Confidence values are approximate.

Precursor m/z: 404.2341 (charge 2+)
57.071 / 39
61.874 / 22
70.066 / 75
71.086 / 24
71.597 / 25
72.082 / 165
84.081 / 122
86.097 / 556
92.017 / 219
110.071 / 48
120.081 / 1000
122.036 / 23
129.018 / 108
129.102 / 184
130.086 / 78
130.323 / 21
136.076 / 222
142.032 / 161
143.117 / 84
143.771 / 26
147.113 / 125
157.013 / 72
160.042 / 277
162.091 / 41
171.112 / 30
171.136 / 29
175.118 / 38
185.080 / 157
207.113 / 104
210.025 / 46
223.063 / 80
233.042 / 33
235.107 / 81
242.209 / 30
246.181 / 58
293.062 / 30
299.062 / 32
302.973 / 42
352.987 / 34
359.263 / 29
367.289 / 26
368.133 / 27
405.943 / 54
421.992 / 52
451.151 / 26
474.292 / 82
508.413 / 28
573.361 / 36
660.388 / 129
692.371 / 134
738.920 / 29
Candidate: FSVN[+0.9840]LVK
Match probability: 95%
Next best: nothing close
PTMs: deamidation on N4 | Monoisotopic mass: 806.4538 Da | Share of listed intensity explained: 53% | From protein: Large ribosomal subunit protein bL28 (rpmB, A5F9Z1) | Position in protein: 29-35 | Organism: Flavobacterium johnsoniae | Residues whose order the peaks leave open: none
Ions assigned:
immonium V: 72.082
immonium K-NH3: 84.081
immonium L/I: 86.097
immonium F: 120.081
y1-H2O: 129.102
y1-NH3: 130.086
y1: 147.113
a2: 207.113
b2: 235.107
y2: 246.181
y3: 359.263
y4: 474.292
y5: 573.361
y6: 660.388

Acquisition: Sample species: Flavobacterium johnsoniae. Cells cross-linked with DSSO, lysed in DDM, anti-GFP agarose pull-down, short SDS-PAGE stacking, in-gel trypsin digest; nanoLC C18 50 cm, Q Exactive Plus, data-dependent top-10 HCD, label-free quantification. The sample: strain: CJ1827 (streptomycin-resistant derivative of ATCC 17061); material: cell lysate; medium: Casitone Yeast Extract (CYE); extract: anti-GFP co-immunoprecipitation after DSSO cross-linking. Cleavage enzyme: trypsin. Measured on Q Exactive Plus. The peak lists were processed by MaxQuant, which moves fragments of known charge to their 1+ m/z.